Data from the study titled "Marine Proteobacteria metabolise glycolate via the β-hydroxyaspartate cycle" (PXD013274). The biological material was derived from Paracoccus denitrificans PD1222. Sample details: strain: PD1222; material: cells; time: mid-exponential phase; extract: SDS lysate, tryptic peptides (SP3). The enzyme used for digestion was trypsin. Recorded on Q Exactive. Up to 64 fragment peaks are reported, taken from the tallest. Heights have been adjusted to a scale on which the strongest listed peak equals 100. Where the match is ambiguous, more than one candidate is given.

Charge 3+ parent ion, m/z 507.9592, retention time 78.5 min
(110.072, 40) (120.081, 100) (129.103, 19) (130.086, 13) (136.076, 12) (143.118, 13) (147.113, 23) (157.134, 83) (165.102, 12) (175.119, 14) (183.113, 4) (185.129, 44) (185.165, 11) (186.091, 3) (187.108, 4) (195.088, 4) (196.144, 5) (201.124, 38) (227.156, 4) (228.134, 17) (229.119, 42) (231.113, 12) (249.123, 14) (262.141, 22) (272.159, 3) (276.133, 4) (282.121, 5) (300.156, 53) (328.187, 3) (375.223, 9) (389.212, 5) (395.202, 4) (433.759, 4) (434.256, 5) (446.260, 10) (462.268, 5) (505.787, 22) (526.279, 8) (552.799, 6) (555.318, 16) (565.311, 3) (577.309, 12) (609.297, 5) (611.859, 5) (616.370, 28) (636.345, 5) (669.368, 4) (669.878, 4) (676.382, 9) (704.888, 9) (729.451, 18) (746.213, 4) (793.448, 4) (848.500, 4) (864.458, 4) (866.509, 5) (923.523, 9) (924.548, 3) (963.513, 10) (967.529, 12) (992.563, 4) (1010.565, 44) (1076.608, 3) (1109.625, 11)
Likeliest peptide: LADLVSGHLGIALDK
Certainty: 99%
Mass error: -0.3 ppm
Share of listed intensity explained: 67%
Taxon: Paracoccus denitrificans
Precursor neutral mass: 1520.856 Da
Residues whose order the peaks leave open: none
Peak assignments: 157.134 [a2+]; 300.156 [b3+]; 1010.565 [y10+]; 185.129 [b2+]; 229.119 [internal DL]; 110.072 [H immonium]; 201.124 [internal DL-CO]; 616.370 [y6+]; 147.113 [y1+]; 262.141 [y2+]; 505.787 [y10++]; 129.103 [y1-H2O+]; 729.451 [y7+]; 555.318 [y11++]; 130.086 [y1-NH3+]; 1109.625 [y11+]; 446.260 [y4+]; 963.513 [b10+]; 375.223 [y3+]; 704.888 [y14++]; 923.523 [y9+]; 282.121 [internal SGH]; 866.509 [y8+]; 462.268 [y9++]; 611.859 [y12++]; 187.108 [internal VS]; 669.368 [y13++]; 848.500 [y8-H2O+]; 195.088 [internal GH]; 433.759 [y8++]; 992.563 [y10-H2O+]; 395.202 [internal SGHL]; 1076.608 [b11+]; 272.159 [a3+]; 328.187 [internal DLV]; 565.311 [b12-H2O++]